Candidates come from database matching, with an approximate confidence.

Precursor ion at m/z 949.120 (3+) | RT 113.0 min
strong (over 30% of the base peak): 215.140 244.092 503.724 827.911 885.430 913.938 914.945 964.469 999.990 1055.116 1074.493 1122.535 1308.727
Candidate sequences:
* EITENLM[Oxidation]ATGDLDQDGKISFDEFIK - tentative
Annotated peaks: 215.140 -> a(2); 244.092 -> int EN; 827.911 -> y(14)²⁺; 885.430 -> y(7); 913.938 -> y(16)²⁺; 964.469 -> y(17)²⁺; 999.990 -> y(18)²⁺

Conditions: Source organism: Mus musculus. Digest: trypsin. Run on Orbitrap Exploris 480, fragmented with HCD.